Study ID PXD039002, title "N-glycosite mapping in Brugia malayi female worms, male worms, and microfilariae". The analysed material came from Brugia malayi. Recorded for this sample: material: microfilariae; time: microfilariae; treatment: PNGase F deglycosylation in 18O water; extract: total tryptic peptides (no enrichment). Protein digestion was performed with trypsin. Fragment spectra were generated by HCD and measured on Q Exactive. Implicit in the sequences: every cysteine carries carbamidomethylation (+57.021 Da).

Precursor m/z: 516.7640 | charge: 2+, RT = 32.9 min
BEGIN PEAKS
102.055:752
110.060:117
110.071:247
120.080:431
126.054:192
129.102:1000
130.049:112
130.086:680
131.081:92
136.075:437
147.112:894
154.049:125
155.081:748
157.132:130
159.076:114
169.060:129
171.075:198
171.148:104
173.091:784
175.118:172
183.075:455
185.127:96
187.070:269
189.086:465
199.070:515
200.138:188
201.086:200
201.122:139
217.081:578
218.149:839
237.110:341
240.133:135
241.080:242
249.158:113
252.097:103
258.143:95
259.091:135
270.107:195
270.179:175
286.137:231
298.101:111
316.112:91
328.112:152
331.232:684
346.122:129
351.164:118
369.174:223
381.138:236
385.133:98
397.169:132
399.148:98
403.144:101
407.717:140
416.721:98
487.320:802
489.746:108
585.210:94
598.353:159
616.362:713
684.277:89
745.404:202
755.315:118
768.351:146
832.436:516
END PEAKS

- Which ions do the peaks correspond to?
  a1 = 102.055 | y1-H2O = 129.102 | y1-NH3 = 130.086 | internal-AS-CO = 131.081 | y1 = 147.112 | internal-LA-CO = 157.132 | internal-AS = 159.076 | internal-EG-H2O = 169.060 | a2 = 173.091 | b2-H2O = 183.075 | internal-LA = 185.127 | internal-EG = 187.070 | internal-SE-CO = 189.086 | internal-SE-H2O = 199.070 | y2-H2O = 200.138 | b2 = 201.086 | y2-NH3 = 201.122 | internal-SE = 217.081 | y2 = 218.149 | internal-EE-H2O = 241.080 | internal-EE = 259.091 | b3-H2O = 270.107 | internal-GVL = 270.179 | internal-EGV = 286.137 | internal-EEG-H2O = 298.101 | internal-EEG = 316.112 | internal-SEE-H2O = 328.112 | y3 = 331.232 | internal-SEE = 346.122 | b4-H2O = 399.148 | internal-SEEG = 403.144 | y8-H2O 2+ = 407.717 | y8 2+ = 416.721 | y5 = 487.320 | b6-H2O = 585.210 | y6-H2O = 598.353 | y6 = 616.362 | b7-H2O = 684.277 | y7 = 745.404 | y8 = 832.436

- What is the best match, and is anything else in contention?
  1) EASEEGVLAK (prob. 0.99)

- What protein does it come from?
  dihydrolipoyllysine-residue acetyltransferase (bma-dlat-1, A0A0H5SLN9), residues 135 to 144.

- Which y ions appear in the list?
  y1, y2, y3, y5, y6, y7 and y8.